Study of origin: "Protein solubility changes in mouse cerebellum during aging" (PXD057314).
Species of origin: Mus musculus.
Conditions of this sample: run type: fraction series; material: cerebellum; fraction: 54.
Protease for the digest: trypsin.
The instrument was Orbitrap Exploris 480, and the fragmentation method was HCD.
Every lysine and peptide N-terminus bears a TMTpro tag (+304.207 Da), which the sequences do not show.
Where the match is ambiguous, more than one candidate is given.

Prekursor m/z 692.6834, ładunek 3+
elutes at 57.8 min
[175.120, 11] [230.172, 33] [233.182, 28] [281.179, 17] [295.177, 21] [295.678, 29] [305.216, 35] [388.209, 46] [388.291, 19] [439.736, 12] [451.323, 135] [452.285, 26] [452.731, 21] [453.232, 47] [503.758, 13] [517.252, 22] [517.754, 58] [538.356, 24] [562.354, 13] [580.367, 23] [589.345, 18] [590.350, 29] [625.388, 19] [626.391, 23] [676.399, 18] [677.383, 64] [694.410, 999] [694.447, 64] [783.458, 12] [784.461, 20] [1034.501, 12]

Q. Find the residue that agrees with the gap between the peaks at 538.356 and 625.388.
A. That is a gap of 87.032, so it matches serine (S) (residue mass 87.032).

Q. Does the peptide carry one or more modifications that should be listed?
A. No.

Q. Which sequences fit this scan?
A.
1. FHADEEMEGTSSK (99%)

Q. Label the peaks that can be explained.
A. 295.177 = b(2)++, 305.216 = intact tag, 388.209 = b(4)++, 451.323 = y(1), 452.285 = b(1), 452.731 = b(5)++, 517.252 = b(6)++, 538.356 = y(2), 589.345 = b(2), 625.388 = y(3), 783.458 = y(5)

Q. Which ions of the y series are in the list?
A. y1, y2, y3 and y5.

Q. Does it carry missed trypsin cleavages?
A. None present.